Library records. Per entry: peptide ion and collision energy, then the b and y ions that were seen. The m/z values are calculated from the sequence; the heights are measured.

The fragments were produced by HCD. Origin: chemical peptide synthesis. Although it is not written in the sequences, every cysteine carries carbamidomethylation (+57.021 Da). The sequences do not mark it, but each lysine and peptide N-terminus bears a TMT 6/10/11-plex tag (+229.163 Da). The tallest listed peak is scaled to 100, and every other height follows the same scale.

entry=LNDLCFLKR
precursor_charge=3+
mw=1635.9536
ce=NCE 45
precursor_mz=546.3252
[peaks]
175.119 : 45% = y1
266.692 : 1% = y2^2+
323.234 : 2% = y3^2+
343.254 : 20% = b1
396.768 : 2% = y4^2+
457.297 : 20% = b2
476.784 : 2% = y5^2+
532.377 : 3% = y2
533.326 : 19% = y6^2+
572.324 : 100% = b3
590.839 : 3% = y7^2+
645.461 : 2% = y3
647.861 : 5% = y8^2+
685.408 : 18% = b4
731.928 : 3% = b8^2+
792.529 : 4% = y4
845.439 : 15% = b5
952.560 : 6% = y5
992.507 : 6% = b6
1065.644 : 4% = y6
1105.591 : 2% = b7
1180.671 : 2% = y7
1294.714 : 3% = y8
//

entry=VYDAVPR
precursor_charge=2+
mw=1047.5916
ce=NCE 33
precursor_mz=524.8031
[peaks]
175.119 : 16% = y1
272.172 : 22% = y2
329.239 : 19% = b1
371.240 : 2% = y3
442.277 : 100% = y4
492.302 : 5% = b2
557.304 : 4% = y5
607.329 : 87% = b3
678.366 : 34% = b4
720.367 : 17% = y6
777.434 : 32% = b5
//

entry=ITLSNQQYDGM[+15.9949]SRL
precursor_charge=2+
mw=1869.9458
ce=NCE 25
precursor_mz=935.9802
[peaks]
343.254 : 50% = b1
375.235 : 5% = y3
444.302 : 21% = b2
557.386 : 24% = b3
579.292 : 100% = y5
644.418 : 12% = b4
694.319 : 6% = y6
758.461 : 8% = b5
870.433 : 21% = b13^2+
886.520 : 11% = b6
985.441 : 7% = y8
1014.578 : 12% = b7
1113.499 : 3% = y9
1177.641 : 10% = b8
1227.542 : 5% = y10
1292.668 : 64% = b9
1314.574 : 11% = y11
1427.658 : 5% = y12
1528.706 : 15% = y13
//

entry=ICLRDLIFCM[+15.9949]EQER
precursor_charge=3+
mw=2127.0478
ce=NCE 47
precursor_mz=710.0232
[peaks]
175.119 : 100% = y1
304.162 : 10% = y2
343.254 : 41% = b1
386.739 : 10% = b4^2+
432.220 : 24% = y3
444.252 : 64% = b5^2+
500.794 : 20% = b6^2+
503.285 : 41% = b2
557.336 : 19% = b7^2+
561.263 : 10% = y4
616.369 : 14% = b3
630.870 : 14% = b8^2+
710.886 : 7% = b9^2+
887.497 : 2% = b5
1113.665 : 2% = b7
//

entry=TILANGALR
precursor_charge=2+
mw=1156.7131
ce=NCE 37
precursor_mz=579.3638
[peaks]
175.119 : 100% = y1
288.203 : 5% = y2
331.218 : 62% = b1
416.262 : 17% = y4
444.302 : 42% = b2
530.305 : 12% = y5
557.386 : 55% = b3
601.342 : 30% = y6
628.423 : 39% = b4
714.426 : 58% = y7
742.466 : 15% = b5
799.488 : 47% = b6
827.510 : 60% = y8
870.525 : 94% = b7
983.609 : 27% = b8
//

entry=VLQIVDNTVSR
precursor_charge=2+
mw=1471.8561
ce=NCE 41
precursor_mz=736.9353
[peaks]
175.119 : 44% = y1
262.151 : 13% = y2
329.239 : 75% = b1
361.219 : 9% = y3
442.323 : 45% = b2
462.267 : 8% = y4
570.381 : 86% = b3
576.310 : 100% = y5
683.465 : 41% = b4
691.337 : 10% = y6
782.534 : 14% = b5
790.405 : 12% = y7
897.561 : 25% = b6
903.489 : 14% = y8
1011.604 : 9% = b7
1031.548 : 11% = y9
1112.651 : 2% = b8
1144.632 : 23% = y10
1298.752 : 6% = b10
//

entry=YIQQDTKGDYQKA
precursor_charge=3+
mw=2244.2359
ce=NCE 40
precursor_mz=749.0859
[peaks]
393.234 : 100% = b1
447.313 : 27% = y2
506.318 : 44% = b2
575.371 : 12% = y3
634.376 : 29% = b3
668.387 : 6% = b7^2+
684.898 : 41% = y8^2+
696.898 : 2% = b8^2+
738.435 : 45% = y4
742.411 : 4% = y9^2+
754.411 : 31% = b9^2+
762.435 : 11% = b4
806.441 : 6% = y10^2+
835.943 : 2% = b10^2+
853.462 : 7% = y5
870.470 : 8% = y11^2+
877.462 : 36% = b5
899.972 : 5% = b11^2+
910.483 : 20% = y6
927.012 : 6% = y12^2+
978.509 : 5% = b6
1267.741 : 1% = y7
1368.789 : 2% = y8
1483.816 : 2% = y9
1507.816 : 2% = b9
//

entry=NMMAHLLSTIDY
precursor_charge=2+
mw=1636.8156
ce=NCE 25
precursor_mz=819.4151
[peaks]
297.108 : 5% = y2
410.192 : 3% = y3
464.241 : 55% = b6^2+
511.240 : 2% = y4
520.783 : 61% = b7^2+
564.299 : 32% = b8^2+
598.272 : 5% = y5
614.823 : 19% = b9^2+
671.365 : 12% = b10^2+
677.331 : 11% = b4
711.356 : 4% = y6
728.878 : 100% = b11^2+
814.390 : 19% = b5
824.440 : 2% = y7
927.474 : 15% = b6
961.499 : 3% = y8
1040.558 : 13% = b7
1127.590 : 3% = b8
//

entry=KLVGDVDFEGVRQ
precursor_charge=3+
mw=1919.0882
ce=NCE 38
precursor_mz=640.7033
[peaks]
147.076 : 6% = y1
294.218 : 24% = b1^2+
303.178 : 4% = y2
350.760 : 37% = b2^2+
400.294 : 34% = b3^2+
402.246 : 1% = y3
428.805 : 7% = b4^2+
459.267 : 30% = y4
486.318 : 100% = b5^2+
535.852 : 9% = b6^2+
587.428 : 5% = b1
588.310 : 7% = y5
593.366 : 100% = b7^2+
666.900 : 17% = b8^2+
700.512 : 4% = b2
731.421 : 19% = b9^2+
735.378 : 43% = y6
759.932 : 22% = b10^2+
799.581 : 2% = b3
809.466 : 6% = b11^2+
850.405 : 12% = y7
949.474 : 19% = y8
971.629 : 3% = b5
1064.501 : 3% = y9
1121.522 : 15% = y10
1185.724 : 2% = b7
1220.591 : 5% = y11
1333.675 : 4% = y12
//